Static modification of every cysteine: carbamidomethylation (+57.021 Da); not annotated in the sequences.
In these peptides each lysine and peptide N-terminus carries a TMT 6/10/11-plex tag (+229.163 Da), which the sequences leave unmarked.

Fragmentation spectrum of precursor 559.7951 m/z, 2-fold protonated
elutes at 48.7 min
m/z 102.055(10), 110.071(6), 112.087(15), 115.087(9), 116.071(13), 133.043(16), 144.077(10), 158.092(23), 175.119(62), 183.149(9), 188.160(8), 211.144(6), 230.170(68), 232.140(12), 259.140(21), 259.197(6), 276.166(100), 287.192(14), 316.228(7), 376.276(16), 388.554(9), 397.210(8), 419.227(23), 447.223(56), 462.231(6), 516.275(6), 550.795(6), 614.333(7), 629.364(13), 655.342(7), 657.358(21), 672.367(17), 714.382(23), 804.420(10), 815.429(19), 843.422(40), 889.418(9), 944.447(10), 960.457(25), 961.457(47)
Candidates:
#1 GCPLGETR: 99%
Modified residues: only the fixed ones
Chemical formula: C43[13C]4H80N13[15N]O15S
Monoisotopic mass: 1117.5753 Da
Explained intensity: 75%
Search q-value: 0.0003
Neutral mass: 1117.576 Da
Order not shown by the fragments: P3-L4
Peak labels: 276.166 [y2], 230.170 [cleaved tag], 175.119 [y1], 447.223 [b2], 843.422 [b6], 158.092 [y1-NH3], 714.382 [b5], 419.227 [a2], 657.358 [b4], 259.140 [y2-NH3], 815.429 [a6], 672.367 [y6], 133.043 [immonium C(cam)], 112.087 [immonium R-NH3], 287.192 [b1], 629.364 [a4], 102.055 [immonium E], 183.149 [internal-PL-CO], 397.210 [internal-PLGE], 655.342 [y6-NH3], 516.275 [a3], 462.231 [y4], 211.144 [internal-PL], 259.197 [a1], 550.795 [prec-H2O++]

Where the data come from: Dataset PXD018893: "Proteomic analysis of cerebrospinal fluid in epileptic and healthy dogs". The sample was taken from Canis lupus familiaris. Sample details: material: cerebrospinal fluid. Protease: trypsin. Instrument | Q Exactive Plus.